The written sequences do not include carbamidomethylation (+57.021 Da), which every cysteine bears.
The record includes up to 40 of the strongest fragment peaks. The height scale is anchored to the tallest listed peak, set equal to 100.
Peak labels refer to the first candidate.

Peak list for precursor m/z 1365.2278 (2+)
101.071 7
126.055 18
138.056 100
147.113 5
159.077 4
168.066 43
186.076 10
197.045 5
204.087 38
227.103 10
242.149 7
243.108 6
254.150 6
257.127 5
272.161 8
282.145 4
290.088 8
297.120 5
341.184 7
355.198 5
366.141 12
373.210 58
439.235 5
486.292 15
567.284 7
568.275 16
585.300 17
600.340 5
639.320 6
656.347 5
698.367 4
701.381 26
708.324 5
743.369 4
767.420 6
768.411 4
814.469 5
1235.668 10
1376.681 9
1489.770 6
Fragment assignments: 373.210 [y3], 701.381 [y6], 585.300 [b6], 568.275 [b6-NH3], 486.292 [y4], 1376.681 [y12], 272.161 [b3], 101.071 [Imm-Q], 567.284 [b6-H2O], 1489.770 [y13], 254.150 [b3-H2O], 639.320 [b7-NH3], 814.469 [y7], 600.340 [y5], 355.198 [y3-H2O], 257.127 [internal NAA], 147.113 [y1], 743.369 [b8], 159.077 [b2]
Ranked matches:
1. SALQNAASIASLLLTTECAITNLPEK, probability 0.99
Modified residues: only the fixed ones
Molecular formula: C117H201N31O41S
Calculated monoisotopic mass: 2728.4317 Da
Matched intensity: 41%
Bond coverage: 12 of 25
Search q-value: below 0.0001
Source protein: Chaperonin GroEL (groEL, A0AA87TFM2)
Residues: 502-527
Order not fixed by the main ion series: S1-A2, Q4-A6, A7-S8, I9-L13, T15-A19, P24-E25

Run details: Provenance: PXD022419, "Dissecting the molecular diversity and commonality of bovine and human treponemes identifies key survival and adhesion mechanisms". The sample: material: cell pellet. Proteolytic enzyme: trypsin. Measurements were performed with Q Exactive as the instrument.